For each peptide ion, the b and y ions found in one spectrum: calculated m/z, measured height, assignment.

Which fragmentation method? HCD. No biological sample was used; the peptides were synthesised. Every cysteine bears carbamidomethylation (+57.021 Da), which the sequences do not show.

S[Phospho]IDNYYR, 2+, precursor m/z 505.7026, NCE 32
1. 175.1190   16.0 <y1+>
2. 338.1823   15.0 <y2+>
3. 501.2456   18.0 <y3+>
4. 615.2885   44.0 <y4+>
5. 730.3155   100.0 <y5+>
6. 843.3995   9.0 <y6+>

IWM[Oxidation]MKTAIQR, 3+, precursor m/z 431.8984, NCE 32
1. 175.1190   41.0 <y1+>
2. 300.1707   11.0 <b2+>
3. 303.1775   22.0 <y2+>
4. 358.7243   10.0 <y6++>
5. 416.2616   26.0 <y3+>
6. 424.2446   9.0 <y7++>
7. 447.2061   3.0 <b3+>
8. 487.2987   45.0 <y4+>
9. 497.7623   57.0 <y8++>
10. 588.3464   100.0 <y5+>
11. 590.8019   43.0 <y9++>
12. 716.4413   45.0 <y6+>
13. 847.4818   59.0 <y7+>
14. 994.5172   3.0 <y8+>

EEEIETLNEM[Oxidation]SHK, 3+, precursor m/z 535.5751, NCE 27
1. 147.1128   3.0 <y1+>
2. 259.0925   7.0 <b2+>
3. 284.1717   2.0 <y2+>
4. 371.2037   3.0 <y3+>
5. 381.1660   9.0 <y6++>
6. 388.1351   3.0 <b3+>
7. 437.7080   15.0 <y7++>
8. 488.2318   49.0 <y8++>
9. 518.2391   5.0 <y4+>
10. 552.7531   100.0 <y9++>
11. 609.2952   45.0 <y10++>
12. 647.2817   8.0 <y5+>
13. 673.8165   31.0 <y11++>
14. 738.3378   4.0 <y12++>
15. 761.3246   25.0 <y6+>
16. 874.4088   8.0 <y7+>
17. 975.4564   9.0 <y8+>
18. 1104.4990   4.0 <y9+>

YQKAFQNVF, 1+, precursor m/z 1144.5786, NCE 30
1. 292.1292   73.0 <b2+>
2. 420.2242   28.0 <b3+>
3. 491.2613   100.0 <b4+>
4. 638.3297   58.0 <b5+>
5. 766.3882   31.0 <b6+>
6. 853.4567   42.0 <y7+>
7. 880.4312   26.0 <b7+>
8. 979.4996   42.0 <b8+>

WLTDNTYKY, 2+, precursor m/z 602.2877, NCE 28
1. 182.0812   12.0 <y1+>
2. 300.1707   25.0 <b2+>
3. 310.1761   24.0 <y2+>
4. 401.2183   4.0 <b3+>
5. 473.2395   7.0 <y3+>
6. 516.2453   1.0 <b4+>
7. 574.2871   4.0 <y4+>
8. 688.3301   11.0 <y5+>
9. 731.3359   2.0 <b6+>
10. 803.3570   12.0 <y6+>
11. 894.3992   2.0 <b7+>
12. 904.4047   100.0 <y7+>
13. 1017.4888   28.0 <y8+>
14. 1022.4942   1.0 <b8+>

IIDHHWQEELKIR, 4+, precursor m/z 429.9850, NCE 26
1. 175.1190   4.0 <y1+>
2. 227.1754   5.0 <b2+>
3. 265.1947   14.0 <y4++>
4. 288.2030   9.0 <y2+>
5. 329.7159   4.0 <y5++>
6. 342.2024   1.0 <b3+>
7. 394.2372   3.0 <y6++>
8. 401.7034   1.0 <b6++>
9. 413.5595   11.0 <y9+++>
10. 416.2980   13.0 <y3+>
11. 458.2665   3.0 <y7++>
12. 459.2458   48.0 <y10+++>
13. 497.5881   73.0 <y11+++>
14. 529.3820   12.0 <y4+>
15. 535.2828   100.0 <y12+++>
16. 551.3062   18.0 <y8++>
17. 594.7753   5.0 <b9++>
18. 616.3202   1.0 <b5+>
19. 619.8356   32.0 <y9++>
20. 658.4246   9.0 <y5+>
21. 688.3651   8.0 <y10++>
22. 745.8786   9.0 <y11++>
23. 787.4672   13.0 <y6+>
24. 915.5258   4.0 <y7+>
25. 1101.6051   3.0 <y8+>

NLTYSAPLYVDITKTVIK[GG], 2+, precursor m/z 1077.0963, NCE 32
1. 228.1343   99.0 <b2+>
2. 261.1557   100.0 <y1+>
3. 329.1819   57.0 <b3+>
4. 374.2398   72.0 <y2+>
5. 492.2453   7.0 <b4+>
6. 574.3559   11.0 <y4+>
7. 579.2773   13.0 <b5+>
8. 650.3144   18.0 <b6+>
9. 702.4509   32.0 <y5+>
10. 752.4427   5.0 <y12++>
11. 803.4985   41.0 <y6+>
12. 916.5826   15.0 <y7+>
13. 1031.6095   48.0 <y8+>
14. 1130.6780   41.0 <y9+>
15. 1293.7413   18.0 <y10+>
16. 1503.8781   50.0 <y12+>

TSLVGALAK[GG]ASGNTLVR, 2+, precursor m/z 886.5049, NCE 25
1. 175.1190   23.0 <y1+>
2. 189.0870   3.0 <b2+>
3. 274.1874   11.0 <y2+>
4. 302.1711   30.0 <b3+>
5. 387.2714   6.0 <y3+>
6. 401.2395   15.0 <b4+>
7. 458.2609   5.0 <b5+>
8. 488.3191   9.0 <y4+>
9. 529.2980   24.0 <b6+>
10. 530.2989   5.0 <y9++>
11. 565.8174   7.0 <y10++>
12. 602.3621   9.0 <y5+>
13. 622.3595   8.0 <y11++>
14. 642.3821   26.0 <b7+>
15. 657.8781   6.0 <y12++>
16. 659.3835   33.0 <y6+>
17. 686.3888   48.0 <y13++>
18. 713.4192   21.0 <b8+>
19. 735.9230   44.0 <y14++>
20. 746.4155   63.0 <y7+>
21. 792.4650   21.0 <y15++>
22. 817.4526   95.0 <y8+>
23. 835.9810   6.0 <y16++>
24. 955.5571   34.0 <b9+>
25. 1026.5942   24.0 <b10+>
26. 1059.5906   75.0 <y9+>
27. 1113.6262   16.0 <b11+>
28. 1130.6277   100.0 <y10+>
29. 1243.7117   51.0 <y11+>
30. 1284.6907   5.0 <b13+>
31. 1314.7488   18.0 <y12+>
32. 1371.7703   68.0 <y13+>
33. 1385.7383   3.0 <b14+>
34. 1470.8387   7.0 <y14+>
35. 1498.8224   4.0 <b15+>
36. 1597.8907   9.0 <b16+>

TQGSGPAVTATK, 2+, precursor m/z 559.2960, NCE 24
1. 147.1128   1.0 <y1+>
2. 230.1135   58.0 <b2+>
3. 248.1605   2.0 <y2+>
4. 287.1350   7.0 <b3+>
5. 319.1976   2.0 <y3+>
6. 374.1670   5.0 <b4+>
7. 420.2453   10.0 <y4+>
8. 431.1885   2.0 <b5+>
9. 508.7722   6.0 <y11++>
10. 519.3137   2.0 <y5+>
11. 687.4036   9.0 <y7+>
12. 698.3468   2.0 <b8+>
13. 744.4250   13.0 <y8+>
14. 831.4570   10.0 <y9+>
15. 888.4785   100.0 <y10+>